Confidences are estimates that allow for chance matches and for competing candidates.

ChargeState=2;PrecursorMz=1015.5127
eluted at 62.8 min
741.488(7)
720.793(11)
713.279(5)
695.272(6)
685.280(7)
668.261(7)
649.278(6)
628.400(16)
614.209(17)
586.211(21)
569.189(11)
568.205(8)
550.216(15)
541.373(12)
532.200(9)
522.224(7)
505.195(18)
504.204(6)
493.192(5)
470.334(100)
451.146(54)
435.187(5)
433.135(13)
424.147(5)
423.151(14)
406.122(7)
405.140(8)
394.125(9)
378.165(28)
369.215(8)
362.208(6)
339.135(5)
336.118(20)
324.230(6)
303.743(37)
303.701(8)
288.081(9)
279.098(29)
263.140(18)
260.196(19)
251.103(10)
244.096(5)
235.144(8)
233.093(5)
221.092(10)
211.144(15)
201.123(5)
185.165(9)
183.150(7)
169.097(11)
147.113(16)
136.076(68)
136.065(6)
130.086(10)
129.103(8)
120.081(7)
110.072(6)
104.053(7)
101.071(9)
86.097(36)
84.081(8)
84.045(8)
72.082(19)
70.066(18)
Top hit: YGDDYVVYAQDISAPLIK
Estimated probability: 99%
Could also be: -
Mods: none
Formula: C94H140N20O30
Calculated monoisotopic mass: 2029.0044 Da
Bonds covered: 11 of 17
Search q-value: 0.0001
Matched peaks: y(4) at 470.334, immonium Y at 136.076, b(4) at 451.146, immonium L/I at 86.097, internal DY at 279.098, internal DYV at 378.165, a(5) at 586.211, b(3) at 336.118, immonium V at 72.082, y(2) at 260.196, internal YV at 263.140, immonium P at 70.066, b(5) at 614.209, y(1) at 147.113, y(6) at 628.400, internal PL at 211.144, a(4) at 423.151, b(4)-H2O at 433.135, y(5) at 541.373, internal AP at 169.097, y(1)-NH3 at 130.086, internal DY-CO at 251.103, b(2) at 221.092, internal DDY at 394.125, immonium Q at 101.071, internal GDD at 288.081, internal YV-CO at 235.144, immonium Q-NH3 at 84.045, immonium K-NH3 at 84.081, y(1)-H2O at 129.103, internal ISAP at 369.215, internal PL-CO at 183.150, a(6) at 685.280, y(7) at 741.488, internal PLI at 324.230, internal YVV at 362.208, b(6)-H2O at 695.272, internal DDYV at 493.192, b(6) at 713.279, internal IS at 201.123

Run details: Derived from Fructobacillus tropaeoli. Sample conditions: strain: CRL 2034; material: cell-free extract; medium: MRSf; time: 24 h growth; extract: size-exclusion chromatography selenium peak fraction, trypsin digest. Enzyme: trypsin. Fragmentation by HCD; spectra measured on Q Exactive HF.